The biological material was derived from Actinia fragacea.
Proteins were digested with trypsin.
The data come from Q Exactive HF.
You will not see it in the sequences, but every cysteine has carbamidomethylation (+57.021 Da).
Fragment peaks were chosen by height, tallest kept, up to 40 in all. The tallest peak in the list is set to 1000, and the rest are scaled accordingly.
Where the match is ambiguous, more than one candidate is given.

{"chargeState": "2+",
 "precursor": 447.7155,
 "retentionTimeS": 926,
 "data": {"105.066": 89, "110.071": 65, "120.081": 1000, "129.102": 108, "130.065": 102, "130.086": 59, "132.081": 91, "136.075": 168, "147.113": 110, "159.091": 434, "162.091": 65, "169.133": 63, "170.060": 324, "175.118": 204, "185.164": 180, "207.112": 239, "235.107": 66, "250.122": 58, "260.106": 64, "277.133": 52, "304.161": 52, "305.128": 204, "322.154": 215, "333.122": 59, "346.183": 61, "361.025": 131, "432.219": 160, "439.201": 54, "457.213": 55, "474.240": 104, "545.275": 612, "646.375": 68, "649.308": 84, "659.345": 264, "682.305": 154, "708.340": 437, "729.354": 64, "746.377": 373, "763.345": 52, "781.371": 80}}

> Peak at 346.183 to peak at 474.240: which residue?
The spacing of 128.057 matches glutamine (Q), whose residue mass is 128.059.

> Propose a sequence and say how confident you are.
* WYAQNGR [almost certain]

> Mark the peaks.
545.275 = y5, 708.340 = y6, 159.091 = immonium W, 322.154 = a2, 175.118 = y1, 136.075 = immonium Y, 474.240 = y4, 346.183 = y3, 457.213 = y4-NH3, 439.201 = precursor-NH3++

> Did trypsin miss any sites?
None present.

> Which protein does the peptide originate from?
Metalloendopeptidase (LOC116308604, A0A6P8JEU5, Actinia tenebrosa), residues 581 to 587; the same sequence is also encoded elsewhere (other genes: 1).